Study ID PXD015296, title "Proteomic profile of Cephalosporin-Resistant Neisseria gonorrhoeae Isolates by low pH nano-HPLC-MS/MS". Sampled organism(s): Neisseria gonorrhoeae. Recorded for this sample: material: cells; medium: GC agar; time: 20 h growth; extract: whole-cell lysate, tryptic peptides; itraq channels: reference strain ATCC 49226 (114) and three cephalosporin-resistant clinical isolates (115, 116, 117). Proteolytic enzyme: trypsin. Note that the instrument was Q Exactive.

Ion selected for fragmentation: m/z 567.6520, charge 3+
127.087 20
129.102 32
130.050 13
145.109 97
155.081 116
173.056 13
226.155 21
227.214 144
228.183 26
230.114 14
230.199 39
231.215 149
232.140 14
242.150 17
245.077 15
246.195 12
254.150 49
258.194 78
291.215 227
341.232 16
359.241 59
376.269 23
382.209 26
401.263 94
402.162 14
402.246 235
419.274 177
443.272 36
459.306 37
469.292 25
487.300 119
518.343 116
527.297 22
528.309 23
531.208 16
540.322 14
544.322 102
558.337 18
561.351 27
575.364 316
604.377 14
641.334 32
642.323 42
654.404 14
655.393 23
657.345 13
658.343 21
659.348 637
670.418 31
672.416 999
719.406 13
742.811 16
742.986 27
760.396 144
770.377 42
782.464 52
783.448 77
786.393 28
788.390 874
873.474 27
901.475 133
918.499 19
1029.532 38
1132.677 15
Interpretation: [iTRAQ4plex]-LTQGDELQPGVQK[iTRAQ4plex]
Estimated probability: 0.99
Mods: an iTRAQ 4-plex tag on the N-terminus and an iTRAQ 4-plex tag on K13; Chemical formula: C68[13C]6H125N19[15N]2O24; Mass error: -0.4 ppm; Matched intensity: 86%; Bonds covered: 12 of 12; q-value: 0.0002; From protein: DNA-directed RNA polymerase subunit beta (rpoB, Q5F5R5); Residues: 1077-1089; Species: Neisseria gonorrhoeae
What each peak is:
672.42	y5
788.39	b6
659.35	b5
575.36	y4
402.25	y2-NH3
291.22	y1
419.27	y2
760.40	a6
901.48	b7
487.30	b3
155.08	internal PG
518.34	y3
544.32	b4
145.11	intact tag
401.26	y2-H2O
258.19	b1
783.45	y6-NH3
359.24	b2
254.15	internal PGV
770.38	b6-H2O
642.32	b5-NH3
230.20	a1
1029.53	b8
459.31	a3
641.33	b5-H2O
873.47	a7
382.21	internal QPGV
469.29	b3-H2O
655.39	y5-NH3
527.30	b4-NH3
127.09	internal PG-CO
558.34	y4-NH3
242.15	internal LQ
341.23	b2-H2O
245.08	internal DE
230.11	internal TQ
402.16	internal TQGD
173.06	internal GD